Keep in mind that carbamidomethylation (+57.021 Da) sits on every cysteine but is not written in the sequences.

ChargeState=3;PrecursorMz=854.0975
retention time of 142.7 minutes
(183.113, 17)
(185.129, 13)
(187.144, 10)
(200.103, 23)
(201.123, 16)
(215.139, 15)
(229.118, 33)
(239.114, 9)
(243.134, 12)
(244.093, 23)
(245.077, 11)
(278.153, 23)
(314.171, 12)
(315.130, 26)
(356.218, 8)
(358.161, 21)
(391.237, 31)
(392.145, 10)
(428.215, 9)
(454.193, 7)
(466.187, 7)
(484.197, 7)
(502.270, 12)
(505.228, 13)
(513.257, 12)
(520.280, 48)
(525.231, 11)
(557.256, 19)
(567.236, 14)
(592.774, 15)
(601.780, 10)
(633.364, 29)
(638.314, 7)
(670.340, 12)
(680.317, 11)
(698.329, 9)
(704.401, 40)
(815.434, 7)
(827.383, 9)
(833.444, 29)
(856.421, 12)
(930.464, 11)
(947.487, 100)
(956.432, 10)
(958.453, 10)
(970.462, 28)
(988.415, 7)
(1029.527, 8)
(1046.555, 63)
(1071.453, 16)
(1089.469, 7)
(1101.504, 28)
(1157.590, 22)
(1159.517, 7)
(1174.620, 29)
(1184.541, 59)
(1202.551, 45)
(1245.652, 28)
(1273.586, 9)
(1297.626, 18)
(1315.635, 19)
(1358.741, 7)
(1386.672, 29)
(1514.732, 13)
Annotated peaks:
- y2, 278.153
- y3, 391.237
- y4, 520.280
- y5, 633.364
- y6, 704.401
- y7, 833.444
- y8, 947.487
- y9, 1046.555
- y10, 1174.620
- y11, 1245.652
- y12, 1358.741
- b2, 229.118
- b3, 358.161
- b4, 505.228
- b7, 856.421
- b8, 970.462
- b9, 1101.504
- b10, 1202.551
- b10 2+, 601.780
- b11, 1315.635
- b12, 1386.672
- b13, 1514.732
- y4-H2O, 502.270
- y7-H2O, 815.434
- y8-NH3, 930.464
- y9-NH3, 1029.527
- y10-NH3, 1157.590
- b10-H2O, 1184.541
- b10-H2O 2+, 592.774
- b11-H2O, 1297.626
- a2, 201.123
- int. LA, 185.129
- int. IT-CO, 187.144
- int. AQ, 200.103
- int. IT, 215.139
- int. TH, 239.114
- int. IE, 243.134
- int. NE, 244.093
- int. DE, 245.077
- int. EAI, 314.171
- int. NEA, 315.130
- int. IEL, 356.218
- int. DEF, 392.145
- int. NEAI, 428.215
- int. THNM, 484.197
Suggested sequence: LDEFITHNMTLAQVNEAIELMK
Confidence: very high, 99%
Molecular formula: C112H182N28O36S2
Monoisotopic mass: 2559.2713 Da
Share of listed intensity explained: 84%
Backbone bonds with an ion: 17 of 21
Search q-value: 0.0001
Protein's organism: Sparus aurata
Order not shown by the fragments: L1-D2, I5-H7, M21-K22

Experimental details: Material from Sparus aurata was analysed. The sample: material: liver; trial: net handling; time: 45 days. The digestion used trypsin. The data come from Q Exactive.